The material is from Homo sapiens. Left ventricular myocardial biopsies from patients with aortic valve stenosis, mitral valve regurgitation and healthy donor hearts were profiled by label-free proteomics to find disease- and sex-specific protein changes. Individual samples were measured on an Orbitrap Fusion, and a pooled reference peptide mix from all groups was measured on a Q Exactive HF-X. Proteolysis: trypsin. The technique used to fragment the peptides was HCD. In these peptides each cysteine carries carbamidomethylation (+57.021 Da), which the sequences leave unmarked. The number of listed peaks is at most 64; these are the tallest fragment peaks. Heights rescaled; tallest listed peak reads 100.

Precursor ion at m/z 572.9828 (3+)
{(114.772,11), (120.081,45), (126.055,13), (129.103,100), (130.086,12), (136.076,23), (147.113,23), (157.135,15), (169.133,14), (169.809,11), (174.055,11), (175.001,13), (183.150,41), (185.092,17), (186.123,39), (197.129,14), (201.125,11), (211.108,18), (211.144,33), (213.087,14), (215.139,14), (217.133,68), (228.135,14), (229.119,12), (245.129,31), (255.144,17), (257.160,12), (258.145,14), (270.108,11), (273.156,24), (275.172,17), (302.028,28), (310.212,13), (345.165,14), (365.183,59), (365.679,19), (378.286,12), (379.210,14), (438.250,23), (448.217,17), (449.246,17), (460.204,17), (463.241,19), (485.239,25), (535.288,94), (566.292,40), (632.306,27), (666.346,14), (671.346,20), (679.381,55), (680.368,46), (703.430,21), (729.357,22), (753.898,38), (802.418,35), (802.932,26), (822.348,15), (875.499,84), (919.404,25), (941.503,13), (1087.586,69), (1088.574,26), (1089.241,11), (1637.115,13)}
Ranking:
1. IPFSGKPDPVITW(+3.99)QK	probable
Mods: oxidation to kynurenine on W13 | Formula: C81H125N19O22 | Monoisotopic mass: 1715.9247 Da | Error: +1.1 ppm | Matched intensity: 63% | Cleavages seen: 9 of 14 | Protein match: Titin (TTN, Q8WZ42) | Residues: 31976-31990 | Protein's organism: Homo sapiens
Fragment ions: 147.113 -> y(1), 275.172 -> y(2), 566.292 -> y(4), 679.381 -> y(5), 875.499 -> y(7), 438.250 -> y(7)^2, 1087.586 -> y(9), 680.368 -> y(12)^2, 753.898 -> y(13)^2, 802.418 -> y(14)^2, 211.144 -> b(2), 129.103 -> y(1)-H2O, 130.086 -> y(1)-NH3, 257.160 -> y(2)-H2O, 258.145 -> y(2)-NH3, 448.217 -> y(3)-NH3, 535.288 -> y(9)-H2O^2, 183.150 -> a(2), 169.133 -> internal-PV-CO, 185.092 -> internal-PD-CO, 186.123 -> internal-GK, 197.129 -> internal-PV, 213.087 -> internal-PD, 215.139 -> internal-IT, 217.133 -> internal-PF-CO, 245.129 -> internal-PF, 255.144 -> internal-SGK-H2O, 273.156 -> internal-SGK, 310.212 -> internal-PVI, 120.081 -> Imm-F